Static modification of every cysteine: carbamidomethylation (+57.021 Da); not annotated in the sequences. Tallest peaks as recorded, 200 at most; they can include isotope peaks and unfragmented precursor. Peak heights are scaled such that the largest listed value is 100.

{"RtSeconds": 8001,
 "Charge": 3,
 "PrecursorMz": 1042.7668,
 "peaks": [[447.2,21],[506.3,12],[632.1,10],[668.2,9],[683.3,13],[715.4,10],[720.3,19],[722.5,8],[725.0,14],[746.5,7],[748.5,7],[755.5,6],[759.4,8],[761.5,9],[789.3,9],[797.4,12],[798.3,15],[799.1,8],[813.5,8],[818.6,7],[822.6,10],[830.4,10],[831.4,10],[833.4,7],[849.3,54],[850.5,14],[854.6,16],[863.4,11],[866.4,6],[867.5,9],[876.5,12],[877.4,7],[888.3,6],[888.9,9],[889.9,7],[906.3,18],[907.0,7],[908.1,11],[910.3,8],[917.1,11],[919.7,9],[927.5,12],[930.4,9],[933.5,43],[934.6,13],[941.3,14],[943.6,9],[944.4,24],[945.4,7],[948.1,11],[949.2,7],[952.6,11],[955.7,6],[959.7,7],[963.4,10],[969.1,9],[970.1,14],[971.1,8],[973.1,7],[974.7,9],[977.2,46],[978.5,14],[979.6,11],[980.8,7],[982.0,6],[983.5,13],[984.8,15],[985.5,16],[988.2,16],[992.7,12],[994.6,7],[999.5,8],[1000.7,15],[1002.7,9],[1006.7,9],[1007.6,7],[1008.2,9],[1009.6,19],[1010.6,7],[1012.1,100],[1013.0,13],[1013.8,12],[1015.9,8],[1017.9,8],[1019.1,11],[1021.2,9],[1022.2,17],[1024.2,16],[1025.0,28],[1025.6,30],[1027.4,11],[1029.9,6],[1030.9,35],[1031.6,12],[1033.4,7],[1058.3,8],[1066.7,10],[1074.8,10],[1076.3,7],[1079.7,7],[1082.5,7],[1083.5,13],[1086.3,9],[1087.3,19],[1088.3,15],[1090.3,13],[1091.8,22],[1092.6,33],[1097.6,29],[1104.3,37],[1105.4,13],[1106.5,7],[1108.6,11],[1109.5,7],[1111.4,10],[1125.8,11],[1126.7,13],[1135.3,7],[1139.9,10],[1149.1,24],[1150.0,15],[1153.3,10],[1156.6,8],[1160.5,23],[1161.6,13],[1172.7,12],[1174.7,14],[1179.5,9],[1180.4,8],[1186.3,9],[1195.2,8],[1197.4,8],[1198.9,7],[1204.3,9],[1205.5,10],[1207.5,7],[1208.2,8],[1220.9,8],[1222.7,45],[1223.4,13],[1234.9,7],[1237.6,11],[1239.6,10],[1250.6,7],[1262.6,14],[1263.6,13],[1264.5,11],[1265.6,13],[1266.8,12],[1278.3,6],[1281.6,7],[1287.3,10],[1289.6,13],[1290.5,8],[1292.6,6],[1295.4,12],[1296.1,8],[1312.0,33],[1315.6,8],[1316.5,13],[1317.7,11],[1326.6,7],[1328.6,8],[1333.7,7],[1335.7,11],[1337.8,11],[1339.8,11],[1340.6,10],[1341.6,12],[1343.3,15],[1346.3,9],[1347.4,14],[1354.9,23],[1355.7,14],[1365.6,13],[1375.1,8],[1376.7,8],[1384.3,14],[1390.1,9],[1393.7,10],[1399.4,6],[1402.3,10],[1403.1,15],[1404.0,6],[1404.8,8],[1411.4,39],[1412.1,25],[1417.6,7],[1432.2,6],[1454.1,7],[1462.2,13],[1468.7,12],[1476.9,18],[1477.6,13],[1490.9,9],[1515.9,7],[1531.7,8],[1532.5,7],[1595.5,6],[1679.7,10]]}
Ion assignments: y(4) at 447.2, b(5) at 683.3, y(6) at 720.3, y(13) 2+ at 725.0, y(14) 2+ at 798.3, y(7) at 849.3, y(7) isotope at 850.5, b(7) at 944.4, b(7) isotope at 945.4, y(17) 2+ at 963.4, y(18) 2+ at 1012.1, b(17) 2+ at 1019.1, a(8) at 1076.3, b(8) at 1104.3, b(8) isotope at 1105.4, y(20) 2+ at 1149.1, y(10) at 1205.5, y(21) 2+ at 1222.7, y(11) at 1262.6, y(11) isotope at 1263.6, y(22) 2+ at 1287.3, y(24) 2+ at 1417.6
Likeliest peptide: EYNFEFNCPNSEFDAGDLQECISNAR
Confidence: very strong, 99%
Close rivals: none in contention
Modified residues: only the fixed ones | Molecular formula: C132H188N36O49S2 | Monoisotopic mass: 3125.2767 Da | Precursor mass error: +0.6 ppm | Backbone bonds with an ion: 15 of 25 | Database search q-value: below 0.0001 | Neutral mass: 3125.279 Da

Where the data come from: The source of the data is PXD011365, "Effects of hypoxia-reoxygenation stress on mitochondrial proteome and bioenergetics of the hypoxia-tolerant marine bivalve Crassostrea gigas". The sample under study is from Magallana gigas. Sample details: material: gill mitochondria; extract: phosphoprotein-enriched mitochondrial proteins. The digestion used trypsin. Fragmented using CID. Expect fragment mass errors of up to 0.5 m/z.